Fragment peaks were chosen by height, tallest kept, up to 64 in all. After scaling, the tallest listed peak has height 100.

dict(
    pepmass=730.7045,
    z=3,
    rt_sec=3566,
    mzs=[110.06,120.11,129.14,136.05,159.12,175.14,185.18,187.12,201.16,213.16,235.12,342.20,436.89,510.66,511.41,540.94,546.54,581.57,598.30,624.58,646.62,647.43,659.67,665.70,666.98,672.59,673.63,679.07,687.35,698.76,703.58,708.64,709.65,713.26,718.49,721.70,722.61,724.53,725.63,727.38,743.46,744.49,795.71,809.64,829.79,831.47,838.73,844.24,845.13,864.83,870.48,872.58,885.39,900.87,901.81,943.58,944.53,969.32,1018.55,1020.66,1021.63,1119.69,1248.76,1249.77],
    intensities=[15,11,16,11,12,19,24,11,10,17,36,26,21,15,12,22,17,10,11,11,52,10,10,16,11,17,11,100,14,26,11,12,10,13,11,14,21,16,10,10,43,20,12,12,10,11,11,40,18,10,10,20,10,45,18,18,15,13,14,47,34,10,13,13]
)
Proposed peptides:
1. GVPHLSTFSLAHAEPGGDIER	99%
Monoisotopic mass: 2189.0865 Da
Error: +2.3 ppm
Matched intensity: 40%
Cleavages seen: 9 of 20
Taxon: Toxoplasma gondii
Observed mass: 2189.092 Da
Stretches of unproven order: G1-V2, S6-A11, P15-E20
Fragment matches:
679.07  y19³⁺
646.62  y6 or y18³⁺
900.87  y17²⁺
743.46  y7
844.24  y16²⁺
540.94  y10²⁺
436.89  y8²⁺
744.49  y7+i
872.58  y8
175.14  y1
943.58  y9
724.53  b14²⁺
129.14  a2
110.06  H immonium
969.32  y18²⁺
120.11  F immonium

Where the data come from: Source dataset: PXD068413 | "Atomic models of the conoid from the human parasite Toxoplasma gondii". The sample analysed here came from Toxoplasma gondii. Enzyme used for proteolysis: trypsin. The mass spectrometer was Orbitrap Eclipse. Expect fragment mass errors of up to 0.5 m/z.